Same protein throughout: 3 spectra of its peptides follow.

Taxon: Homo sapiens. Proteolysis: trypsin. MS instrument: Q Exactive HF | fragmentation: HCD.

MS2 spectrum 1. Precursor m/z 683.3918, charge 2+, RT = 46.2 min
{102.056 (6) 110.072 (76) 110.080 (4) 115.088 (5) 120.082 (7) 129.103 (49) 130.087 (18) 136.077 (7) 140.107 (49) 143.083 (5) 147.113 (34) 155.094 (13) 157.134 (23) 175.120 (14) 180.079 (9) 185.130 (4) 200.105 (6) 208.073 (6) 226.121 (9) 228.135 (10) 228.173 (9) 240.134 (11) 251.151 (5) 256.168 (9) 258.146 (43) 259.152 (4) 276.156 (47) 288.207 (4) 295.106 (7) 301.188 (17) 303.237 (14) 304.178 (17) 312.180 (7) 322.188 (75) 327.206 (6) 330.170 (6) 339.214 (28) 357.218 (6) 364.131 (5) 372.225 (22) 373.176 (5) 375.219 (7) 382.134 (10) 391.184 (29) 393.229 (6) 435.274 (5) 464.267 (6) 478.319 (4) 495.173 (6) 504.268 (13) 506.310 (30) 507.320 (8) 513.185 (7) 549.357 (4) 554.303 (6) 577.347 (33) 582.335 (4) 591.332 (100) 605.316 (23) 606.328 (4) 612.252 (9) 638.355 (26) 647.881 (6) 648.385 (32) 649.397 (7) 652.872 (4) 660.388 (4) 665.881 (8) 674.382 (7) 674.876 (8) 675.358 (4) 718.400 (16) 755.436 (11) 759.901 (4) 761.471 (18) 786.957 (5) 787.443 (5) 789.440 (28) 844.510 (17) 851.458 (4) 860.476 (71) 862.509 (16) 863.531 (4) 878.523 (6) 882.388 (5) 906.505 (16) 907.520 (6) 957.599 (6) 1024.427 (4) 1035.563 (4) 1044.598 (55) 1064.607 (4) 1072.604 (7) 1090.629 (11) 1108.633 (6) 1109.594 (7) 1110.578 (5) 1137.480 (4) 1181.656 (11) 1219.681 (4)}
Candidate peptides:
#1 ALHK(prop)AALTIDEK | 0.90
Marked peaks: imm(E) 102.06, imm(H) 110.07, int(AA-CO) 115.09, y(1)-H2O 129.10, y(1)-NH3 130.09, int(AA) 143.08, y(1) 147.11, a(2) 157.13, b(2) 185.13, int(K(prop)A-CO) 228.17, int(LH) 251.15, int(K(prop)A) 256.17, y(2)-H2O 258.15, y(2) 276.16, b(3)-H2O 304.18, b(3) 322.19, int(K(prop)AA) 327.21, int(TID) 330.17, y(3)-H2O 373.18, y(3) 391.18, int(HK(prop)A) 393.23, int(LHK(prop)) 435.27, int(HK(prop)AA) 464.27, y(4) 504.27, b(4) 506.31, b(5) 577.35, y(10)++ 591.33, y(5) 605.32, b(6) 648.39, prec-H2O++ 674.38, prec-NH3++ 674.88, y(6) 718.40, b(7) 761.47, y(7) 789.44, b(8)-H2O 844.51, y(8) 860.48, b(9)-H2O 957.60, y(9) 1044.60, b(10) 1090.63, y(10) 1181.66, b(11) 1219.68

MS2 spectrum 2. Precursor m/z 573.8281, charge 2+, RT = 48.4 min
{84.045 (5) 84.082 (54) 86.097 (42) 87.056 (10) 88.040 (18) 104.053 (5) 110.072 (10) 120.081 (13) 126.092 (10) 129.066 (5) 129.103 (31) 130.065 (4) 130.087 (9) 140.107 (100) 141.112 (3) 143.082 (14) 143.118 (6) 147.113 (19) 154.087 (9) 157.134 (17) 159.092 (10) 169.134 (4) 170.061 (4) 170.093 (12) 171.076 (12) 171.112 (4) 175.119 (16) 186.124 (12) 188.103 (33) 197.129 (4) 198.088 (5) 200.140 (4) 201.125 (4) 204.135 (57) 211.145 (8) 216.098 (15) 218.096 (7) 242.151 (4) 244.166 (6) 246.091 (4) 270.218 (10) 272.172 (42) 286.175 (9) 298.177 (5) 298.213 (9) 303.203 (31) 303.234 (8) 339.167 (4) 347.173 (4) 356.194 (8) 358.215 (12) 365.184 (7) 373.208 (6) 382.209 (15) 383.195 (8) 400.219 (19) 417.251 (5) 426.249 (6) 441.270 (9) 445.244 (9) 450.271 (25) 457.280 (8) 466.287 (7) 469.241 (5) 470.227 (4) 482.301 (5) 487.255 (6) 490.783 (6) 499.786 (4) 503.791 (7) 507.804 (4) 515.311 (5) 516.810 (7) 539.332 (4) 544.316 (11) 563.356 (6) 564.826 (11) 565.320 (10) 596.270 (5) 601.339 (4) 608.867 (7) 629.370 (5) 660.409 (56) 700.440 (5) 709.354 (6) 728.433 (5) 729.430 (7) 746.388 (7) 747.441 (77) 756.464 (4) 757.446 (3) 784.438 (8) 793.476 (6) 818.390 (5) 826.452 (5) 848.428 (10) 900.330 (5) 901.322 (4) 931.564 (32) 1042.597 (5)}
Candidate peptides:
#1 NTK(prop)SPLFVGK | 0.90
Marked peaks: imm(K-NH3) 84.08, imm(L/I) 86.10, a(1) 87.06, imm(F) 120.08, y(1)-H2O 129.10, y(1)-NH3 130.09, y(1) 147.11, y(2)-H2O 186.12, a(2) 188.10, b(2)-H2O 198.09, y(2) 204.14, int(PL) 211.15, b(2) 216.10, y(3)-NH3 286.18, int(SPL) 298.18, y(3) 303.20, int(PLF) 358.22, int(TK(prop)S) 373.21, b(3)-H2O 382.21, b(3)-NH3 383.20, b(3) 400.22, int(LFVG) 417.25, int(SPLF) 445.24, y(4) 450.27, y(8)-H2O++ 457.28, y(8)++ 466.29, b(4)-H2O 469.24, b(4)-NH3 470.23, int(K(prop)SPL) 482.30, b(4) 487.26, y(9)-H2O++ 507.80, y(9)++ 516.81, y(5) 563.36, prec-H2O++ 564.83, prec-NH3++ 565.32, y(6) 660.41, y(7)-H2O 729.43, y(7) 747.44, b(7)-H2O 826.45, y(8) 931.56

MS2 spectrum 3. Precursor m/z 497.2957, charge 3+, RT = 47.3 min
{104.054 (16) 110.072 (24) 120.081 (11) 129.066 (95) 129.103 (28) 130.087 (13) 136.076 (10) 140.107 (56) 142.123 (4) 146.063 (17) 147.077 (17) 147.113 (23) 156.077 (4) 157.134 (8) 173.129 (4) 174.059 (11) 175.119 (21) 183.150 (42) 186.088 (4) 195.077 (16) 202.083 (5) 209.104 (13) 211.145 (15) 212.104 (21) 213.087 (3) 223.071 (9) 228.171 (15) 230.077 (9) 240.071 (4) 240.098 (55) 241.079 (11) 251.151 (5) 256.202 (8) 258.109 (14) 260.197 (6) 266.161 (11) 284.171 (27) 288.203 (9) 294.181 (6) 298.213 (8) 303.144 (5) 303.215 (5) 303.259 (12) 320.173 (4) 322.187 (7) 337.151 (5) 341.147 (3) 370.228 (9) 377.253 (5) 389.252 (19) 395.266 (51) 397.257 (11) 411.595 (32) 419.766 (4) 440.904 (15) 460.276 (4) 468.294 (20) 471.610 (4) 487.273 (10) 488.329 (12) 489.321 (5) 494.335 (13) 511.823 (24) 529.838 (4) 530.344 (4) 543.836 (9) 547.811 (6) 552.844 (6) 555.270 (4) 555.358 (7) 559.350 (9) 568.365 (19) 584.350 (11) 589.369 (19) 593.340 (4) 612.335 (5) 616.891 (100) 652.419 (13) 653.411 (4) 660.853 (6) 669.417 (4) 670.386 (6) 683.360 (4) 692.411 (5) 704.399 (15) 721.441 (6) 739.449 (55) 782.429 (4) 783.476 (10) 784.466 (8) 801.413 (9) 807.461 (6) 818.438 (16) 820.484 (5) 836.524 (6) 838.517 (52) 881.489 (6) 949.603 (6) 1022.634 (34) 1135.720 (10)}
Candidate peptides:
#1 EQPLK(prop)VSK(prop)ALHK | 0.90
Marked peaks: imm(H) 110.07, y(1)-H2O 129.10, y(1)-NH3 130.09, y(1) 147.11, b(2)-H2O 240.10, b(2)-NH3 241.08, b(2) 258.11, y(2)-H2O 266.16, y(2) 284.17, int(ALH) 322.19, b(3)-H2O 337.15, y(6)++ 370.23, int(PLK(prop)) 395.27, y(3) 397.26, y(10)+++ 411.60, y(7)++ 419.77, y(4) 468.29, int(PLK(prop)V) 494.34, y(8)++ 511.82, y(9)++ 568.37, y(10)++ 616.89, y(5) 652.42, y(6)-H2O 721.44, y(6) 739.45, y(7) 838.52, y(8) 1022.63, y(9) 1135.72

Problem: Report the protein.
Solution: Alpha-1-antiproteinase (SERPINA1, P34955, Bos taurus).

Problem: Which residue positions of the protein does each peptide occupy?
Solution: EQPLKVSKALHK (346-357), ALHKAALTIDEK (354-365), NTKSPLFVGK (400-409).

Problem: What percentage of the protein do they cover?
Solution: Sequence coverage is 7% (30 of 416 residues).